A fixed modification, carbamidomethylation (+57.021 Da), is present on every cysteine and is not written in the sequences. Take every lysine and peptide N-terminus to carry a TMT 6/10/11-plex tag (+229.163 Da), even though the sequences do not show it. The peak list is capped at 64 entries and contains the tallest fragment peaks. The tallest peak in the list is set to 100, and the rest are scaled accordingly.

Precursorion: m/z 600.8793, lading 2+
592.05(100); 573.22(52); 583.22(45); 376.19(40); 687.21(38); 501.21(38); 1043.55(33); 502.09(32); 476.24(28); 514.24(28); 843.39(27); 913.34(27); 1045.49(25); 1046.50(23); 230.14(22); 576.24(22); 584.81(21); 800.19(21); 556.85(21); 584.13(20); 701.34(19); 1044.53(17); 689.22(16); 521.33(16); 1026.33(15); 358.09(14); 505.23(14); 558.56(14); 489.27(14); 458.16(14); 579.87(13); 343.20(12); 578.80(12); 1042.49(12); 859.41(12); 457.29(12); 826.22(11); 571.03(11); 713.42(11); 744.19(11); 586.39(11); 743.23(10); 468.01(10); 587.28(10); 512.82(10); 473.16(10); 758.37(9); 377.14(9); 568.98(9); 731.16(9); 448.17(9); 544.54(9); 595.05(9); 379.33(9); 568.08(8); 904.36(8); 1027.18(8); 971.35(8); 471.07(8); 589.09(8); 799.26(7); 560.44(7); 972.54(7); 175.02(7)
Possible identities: {"QVTELLLR": 0.98}
Calculated monoisotopic mass: 1199.7441 Da | Share of listed intensity explained: 26% | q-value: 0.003 | Protein match: Poly [ADP-ribose] polymerase tankyrase-1 (TNKS, O95271) | Protein's organism: Homo sapiens | Observed mass: 1199.744 Da
Peak assignments:
592.05,parent-H2O++
687.21,b(4)
514.24,y(4)
843.39,y(7)
913.34,b(6)
800.19,b(5)
1026.33,b(7)
358.09,b(1)
744.19,y(6)
1027.18,b(7) isotope
175.02,y(1)

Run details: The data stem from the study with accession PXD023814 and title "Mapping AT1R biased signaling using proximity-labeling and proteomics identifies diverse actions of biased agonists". The sample is from Homo sapiens. The sample: material: cells (streptavidin-enriched proximity-labeled proteins); genotype: doxycycline-inducible AT1R-APEX overexpression; extract: biotin-streptavidin enrichment; method: TMT multiplexed labeling, Orbitrap. The peptides come from proteins digested with trypsin. Frag. method: CID. Fragment masses are of low resolution, good to about 0.5 m/z.